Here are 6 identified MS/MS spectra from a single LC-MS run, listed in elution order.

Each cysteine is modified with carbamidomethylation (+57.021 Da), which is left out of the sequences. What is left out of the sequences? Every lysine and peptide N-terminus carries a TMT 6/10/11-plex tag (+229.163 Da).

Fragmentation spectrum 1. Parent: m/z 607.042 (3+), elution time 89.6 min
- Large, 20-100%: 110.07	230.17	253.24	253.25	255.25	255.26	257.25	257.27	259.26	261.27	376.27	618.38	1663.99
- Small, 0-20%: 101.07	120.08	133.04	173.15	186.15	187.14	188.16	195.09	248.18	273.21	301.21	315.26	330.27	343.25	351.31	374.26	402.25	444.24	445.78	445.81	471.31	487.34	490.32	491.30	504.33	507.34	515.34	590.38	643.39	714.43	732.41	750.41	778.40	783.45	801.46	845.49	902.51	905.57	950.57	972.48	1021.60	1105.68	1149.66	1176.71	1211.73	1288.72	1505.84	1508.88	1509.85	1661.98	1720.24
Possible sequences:
1. ATIQASLGKDK (90%)
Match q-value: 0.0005
Order not fixed by the main ion series: G8-K9
Explained peaks:
| m/z | ion |
|---|---|
| 101.07 | imm(Q) |
| 230.17 | whole tag |
| 273.21 | a1 |
| 301.21 | b1 |
| 374.26 | a2 |
| 376.27 | y1 |
| 402.25 | b2 |
| 487.34 | a3 |
| 491.30 | y2 |
| 515.34 | b3 |
| 643.39 | b4 |
| 714.43 | b5 |
| 783.45 | b6-H2O |
| 801.46 | b6 |
| 905.57 | y4 |
Probable co-eluting peptide: LFQCHGLGGNQK [z=3] - b2 490.32, y2 504.33, b3 618.38, y5 732.41, b4 778.40, b6 972.48

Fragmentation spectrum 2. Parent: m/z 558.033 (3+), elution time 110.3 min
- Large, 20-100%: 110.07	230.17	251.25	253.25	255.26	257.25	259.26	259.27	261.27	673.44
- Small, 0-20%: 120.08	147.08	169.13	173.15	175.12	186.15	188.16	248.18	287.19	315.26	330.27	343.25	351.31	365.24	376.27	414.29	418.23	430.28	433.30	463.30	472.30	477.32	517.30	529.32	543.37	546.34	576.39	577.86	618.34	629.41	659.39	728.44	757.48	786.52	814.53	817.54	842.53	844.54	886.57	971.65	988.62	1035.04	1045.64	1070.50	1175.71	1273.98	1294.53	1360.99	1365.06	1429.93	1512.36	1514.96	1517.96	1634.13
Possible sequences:
1. IADKLPISK (90%)
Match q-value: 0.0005
Order not fixed by the main ion series: none
Explained peaks:
| m/z | ion |
|---|---|
| 230.17 | whole tag |
| 315.26 | a1 |
| 343.25 | b1 |
| 376.27 | y1 |
| 414.29 | b2 |
| 463.30 | y2 |
| 529.32 | b3 |
| 576.39 | y3 |
| 673.44 | y4 |
| 786.52 | y5 |
| 886.57 | b4 |

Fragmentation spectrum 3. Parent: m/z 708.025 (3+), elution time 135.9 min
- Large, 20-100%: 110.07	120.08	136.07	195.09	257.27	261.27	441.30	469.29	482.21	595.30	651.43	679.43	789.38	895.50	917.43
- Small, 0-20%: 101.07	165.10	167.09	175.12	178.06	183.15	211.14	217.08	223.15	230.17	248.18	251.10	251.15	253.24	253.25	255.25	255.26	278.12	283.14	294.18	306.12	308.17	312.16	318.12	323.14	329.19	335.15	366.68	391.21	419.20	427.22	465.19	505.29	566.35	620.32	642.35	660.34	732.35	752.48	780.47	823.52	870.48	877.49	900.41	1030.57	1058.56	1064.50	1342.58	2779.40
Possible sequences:
1. FQHYFDNAPLMTVPGR (90%)
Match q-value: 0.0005
Order not fixed by the main ion series: F1-Q2, Y4-A8, P9-L10, M11-V13, P14-G15
Explained peaks:
| m/z | ion |
|---|---|
| 101.07 | imm(Q) |
| 110.07 | imm(H) |
| 120.08 | imm(F) |
| 136.07 | imm(Y) |
| 165.10 | y3²⁺ |
| 175.12 | y1 |
| 230.17 | whole tag |
| 312.16 | y3-NH3 |
| 329.19 | y3 |
| 505.29 | b2 |
| 642.35 | b3 |
| 660.34 | y6 |
| 732.35 | y13-NH3²⁺ |
| 870.48 | y8 |

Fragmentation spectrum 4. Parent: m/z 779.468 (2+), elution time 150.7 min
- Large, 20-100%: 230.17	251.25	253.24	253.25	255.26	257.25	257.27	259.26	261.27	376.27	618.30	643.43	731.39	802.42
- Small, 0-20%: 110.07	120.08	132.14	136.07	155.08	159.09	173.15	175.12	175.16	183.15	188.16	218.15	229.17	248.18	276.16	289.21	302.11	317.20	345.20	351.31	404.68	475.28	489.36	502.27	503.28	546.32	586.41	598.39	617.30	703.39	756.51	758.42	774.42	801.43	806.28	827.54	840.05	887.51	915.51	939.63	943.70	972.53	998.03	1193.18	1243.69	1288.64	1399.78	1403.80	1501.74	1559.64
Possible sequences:
1. SWDIALGPIK (99%)
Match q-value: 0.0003
Order not fixed by the main ion series: none
Explained peaks:
| m/z | ion |
|---|---|
| 159.09 | imm(W) |
| 230.17 | whole tag |
| 289.21 | a1 |
| 317.20 | b1 |
| 376.27 | y1 |
| 475.28 | a2 |
| 489.36 | y2 |
| 503.28 | b2 |
| 586.41 | y3 |
| 618.30 | b3 |
| 643.43 | y4 |
| 703.39 | a4 |
| 731.39 | b4 |
| 756.51 | y5 |
| 774.42 | a5 |
| 802.42 | b5 |
| 827.54 | y6 |
| 887.51 | a6 |
| 915.51 | b6 |
| 972.53 | b7 |

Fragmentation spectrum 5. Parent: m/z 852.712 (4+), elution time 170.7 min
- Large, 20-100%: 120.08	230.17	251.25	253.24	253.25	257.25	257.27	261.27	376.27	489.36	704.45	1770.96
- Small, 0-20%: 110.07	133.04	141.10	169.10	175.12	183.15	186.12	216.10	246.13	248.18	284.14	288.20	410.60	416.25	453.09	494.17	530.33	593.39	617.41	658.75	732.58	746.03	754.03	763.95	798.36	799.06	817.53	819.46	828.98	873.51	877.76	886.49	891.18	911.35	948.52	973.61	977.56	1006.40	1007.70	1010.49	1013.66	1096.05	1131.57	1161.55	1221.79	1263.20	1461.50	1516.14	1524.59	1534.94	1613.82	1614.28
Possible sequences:
1. WLSKPISQQEDIFDGDLCLSQIK (90%)
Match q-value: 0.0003
Order not fixed by the main ion series: L2-K4, P5-Q9, E10-D11, I12-L17
Explained peaks:
| m/z | ion |
|---|---|
| 120.08 | imm(F) |
| 133.04 | imm(C(cam)) |
| 230.17 | whole tag |
| 376.27 | y1 |
| 416.25 | b1 |
| 489.36 | y2 |
| 617.41 | y3 |
| 704.45 | y4 |
| 763.95 | b9²⁺ |
| 817.53 | y5 |
| 819.46 | b10-H2O²⁺ |
| 973.61 | b4 |
| 977.56 | y6 |
| 1770.96 | b11 |

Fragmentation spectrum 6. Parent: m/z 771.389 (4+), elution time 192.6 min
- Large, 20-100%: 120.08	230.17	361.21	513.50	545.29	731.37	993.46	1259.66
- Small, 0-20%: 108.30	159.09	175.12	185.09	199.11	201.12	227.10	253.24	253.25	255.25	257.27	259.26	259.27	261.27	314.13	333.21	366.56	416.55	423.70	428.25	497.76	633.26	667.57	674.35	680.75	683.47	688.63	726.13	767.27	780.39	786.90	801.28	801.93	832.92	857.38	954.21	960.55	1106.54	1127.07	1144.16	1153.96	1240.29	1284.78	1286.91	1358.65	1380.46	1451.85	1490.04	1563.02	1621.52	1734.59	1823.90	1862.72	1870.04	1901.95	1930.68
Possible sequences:
1. MPSWFDIFGLSPESPSDEEGIKR (90%)
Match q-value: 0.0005
Order not fixed by the main ion series: P2-S3, F5-D6, F8-S11, P12-S14, P15-D17, E18-K22
Explained peaks:
| m/z | ion |
|---|---|
| 120.08 | imm(F) |
| 159.09 | imm(W) |
| 175.12 | y1 |
| 230.17 | whole tag |
| 314.13 | int SPE |
| 333.21 | a1 |
| 361.21 | b1 |
| 545.29 | b3 |
| 633.26 | int PSWFD |
| 731.37 | b4 |
| 786.90 | y12²⁺ |
| 960.55 | y6 |
| 993.46 | b6 |
| 1106.54 | b7 |
| 1259.66 | y9 |
| 1823.90 | b14 |

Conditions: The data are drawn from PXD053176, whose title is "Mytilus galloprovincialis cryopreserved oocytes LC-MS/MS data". Sample from Mytilus galloprovincialis. Recorded for this sample: material: oocytes; multiplexed conditions: seawater control, DMSO 1.5 M, ethylene glycol 1.5 M, each cryoprotectant with flash freezing or monitored slow freezing; fraction: 7. The proteins had been digested by trypsin. Instrument for these spectra: LTQ Orbitrap Elite.